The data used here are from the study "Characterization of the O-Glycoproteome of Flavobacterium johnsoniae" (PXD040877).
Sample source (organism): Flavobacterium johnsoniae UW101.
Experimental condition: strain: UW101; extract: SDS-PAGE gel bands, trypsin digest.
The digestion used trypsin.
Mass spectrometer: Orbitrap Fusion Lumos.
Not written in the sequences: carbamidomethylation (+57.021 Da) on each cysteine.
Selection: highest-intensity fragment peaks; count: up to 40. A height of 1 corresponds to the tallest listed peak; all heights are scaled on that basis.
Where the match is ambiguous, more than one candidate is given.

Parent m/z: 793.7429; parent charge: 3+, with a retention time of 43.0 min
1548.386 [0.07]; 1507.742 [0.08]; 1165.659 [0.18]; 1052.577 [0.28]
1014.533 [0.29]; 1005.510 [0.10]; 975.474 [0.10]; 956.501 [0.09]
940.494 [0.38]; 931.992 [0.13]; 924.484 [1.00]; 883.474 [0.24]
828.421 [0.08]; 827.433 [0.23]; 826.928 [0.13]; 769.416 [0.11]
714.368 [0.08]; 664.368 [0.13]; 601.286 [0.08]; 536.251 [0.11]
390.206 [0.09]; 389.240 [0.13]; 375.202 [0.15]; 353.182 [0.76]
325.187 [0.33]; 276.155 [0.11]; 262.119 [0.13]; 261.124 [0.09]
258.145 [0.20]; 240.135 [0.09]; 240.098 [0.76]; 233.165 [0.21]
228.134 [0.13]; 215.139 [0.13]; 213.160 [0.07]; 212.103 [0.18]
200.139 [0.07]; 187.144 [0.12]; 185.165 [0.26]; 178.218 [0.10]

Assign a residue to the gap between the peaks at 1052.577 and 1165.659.
Here the gap is 113.082, a match for leucine or isoleucine (L/I) with its residue mass of 113.084.

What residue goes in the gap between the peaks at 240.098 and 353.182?
They sit 113.084 apart, and that matches leucine or isoleucine (L/I) (residue mass 113.084).

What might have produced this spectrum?
(-17.03)-QQLFNLDDEKLKPYFQLEK
Probability: 0.99
Next best: n/a

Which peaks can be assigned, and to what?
{"200.14": "internal NL-CO", "212.10": "a2", "228.13": "internal NL", "240.10": "b2", "258.15": "y2-H2O", "261.12": "internal PY", "262.12": "internal FN", "276.16": "y2", "325.19": "a3", "353.18": "b3", "375.20": "internal LFN", "389.24": "y3", "536.25": "internal PYFQ", "664.37": "y5", "769.42": "y12 2+", "826.93": "y13 2+", "827.43": "y6", "883.47": "y14 2+", "924.48": "y7", "940.49": "y15 2+", "1005.51": "y16-NH3 2+", "1052.58": "y8", "1165.66": "y9"}

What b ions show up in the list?
b2 and b3.

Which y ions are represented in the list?
y2, y3, y5, y6, y7, y8, y9, y12, y13, y14 and y15.